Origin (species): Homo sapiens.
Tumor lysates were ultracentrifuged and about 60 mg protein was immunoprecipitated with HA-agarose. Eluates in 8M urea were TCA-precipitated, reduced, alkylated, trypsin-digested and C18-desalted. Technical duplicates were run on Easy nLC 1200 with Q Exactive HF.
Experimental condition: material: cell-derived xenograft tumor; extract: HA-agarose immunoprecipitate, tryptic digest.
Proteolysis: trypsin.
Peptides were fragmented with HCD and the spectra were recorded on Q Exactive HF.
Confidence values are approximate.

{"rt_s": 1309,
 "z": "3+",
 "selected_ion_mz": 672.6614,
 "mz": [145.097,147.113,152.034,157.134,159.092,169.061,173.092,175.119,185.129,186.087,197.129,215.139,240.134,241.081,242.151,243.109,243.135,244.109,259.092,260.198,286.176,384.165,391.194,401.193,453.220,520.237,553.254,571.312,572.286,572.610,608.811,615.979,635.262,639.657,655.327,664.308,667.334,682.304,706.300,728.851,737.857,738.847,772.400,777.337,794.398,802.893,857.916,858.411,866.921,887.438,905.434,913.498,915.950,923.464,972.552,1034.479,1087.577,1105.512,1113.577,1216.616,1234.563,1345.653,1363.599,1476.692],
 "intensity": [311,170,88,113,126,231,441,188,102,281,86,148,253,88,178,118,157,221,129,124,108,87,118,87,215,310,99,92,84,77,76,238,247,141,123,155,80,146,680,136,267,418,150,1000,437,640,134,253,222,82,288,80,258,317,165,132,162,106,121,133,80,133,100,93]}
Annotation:
| m/z | ion |
|---|---|
| 147.113 | y1 +K |
| 260.198 | y2 +L |
| 972.552 | y9 |
| 1087.577 | y10 +D |
| 1216.616 | y11 +E |
| 608.811 | y11++ |
| 1345.653 | y12 +E |
| 737.857 | y13++ +E |
| 794.398 | y14++ +L |
| 887.438 | y15++ +W |
| 915.950 | y16++ +G |
| 186.087 | b2 +GQ |
| 243.109 | b3 +G |
| 728.851 | y13-H2O++ |
| 169.061 | b2-NH3 |
| 159.092 | imm W |
Proposed sequence: GQGWLEEEDGEDVRGVLK, probability 99%
PTMs: none
Elemental formula: C86H134N24O32
Error: +1.4 ppm
Intensity explained: 23%
Backbone bonds with an ion: 10 of 17
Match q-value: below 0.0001
Organism: Homo sapiens